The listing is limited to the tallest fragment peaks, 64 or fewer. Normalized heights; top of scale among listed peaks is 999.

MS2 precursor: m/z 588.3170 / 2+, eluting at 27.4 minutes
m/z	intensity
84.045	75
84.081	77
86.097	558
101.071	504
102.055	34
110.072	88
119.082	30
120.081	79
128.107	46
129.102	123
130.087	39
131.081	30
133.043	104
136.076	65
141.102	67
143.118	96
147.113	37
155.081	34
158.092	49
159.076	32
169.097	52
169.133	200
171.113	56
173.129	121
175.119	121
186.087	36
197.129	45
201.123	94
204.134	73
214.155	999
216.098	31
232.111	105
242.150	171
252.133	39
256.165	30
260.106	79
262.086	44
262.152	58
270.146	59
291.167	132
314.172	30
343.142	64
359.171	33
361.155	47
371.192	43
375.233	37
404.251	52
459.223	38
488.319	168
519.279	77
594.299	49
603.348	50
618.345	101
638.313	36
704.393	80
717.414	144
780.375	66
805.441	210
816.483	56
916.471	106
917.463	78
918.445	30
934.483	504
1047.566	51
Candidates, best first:
#1 (cam)-AIETTDIISR 80%
Neutral mass: 1174.619 Da
Explained peaks: a(2) (214.155), imm. L/I (86.097), a(1) (101.071), y(8) (934.483), y(7) (805.441), b(2) (242.150), y(4) (488.319), y(1) (175.119), int(IS-CO) (173.129), y(8)-H2O (916.471), int(IS) (201.123), y(6) (704.393), y(8)-NH3 (917.463), imm. E-H2O (84.045), y(2) (262.152), y(9) (1047.566), y(5) (603.348), y(1)-NH3 (158.092), b(3) (371.192), y(3) (375.233), imm. E (102.055)

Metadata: Material from Homo sapiens was analysed. The study asks how SIRT6 and the anaphase-promoting complex (APC/C) regulate each other during mitosis. HEK293T cells stably expressing FLAG-tagged SIRT6 or an empty vector were arrested in mitosis with paclitaxel, and anti-FLAG immunoprecipitates were analysed by affinity purification mass spectrometry to find SIRT6 interaction partners. Experimental condition: strain: HEK293T; material: cells; treatment: paclitaxel (mitotic arrest); time: mitosis; medium: DMEM with 10% fetal bovine serum; extract: anti-FLAG immunoprecipitation, in-gel digest. Proteins were proteolysed with trypsin. Data were collected with HCD fragmentation on Q Exactive HF.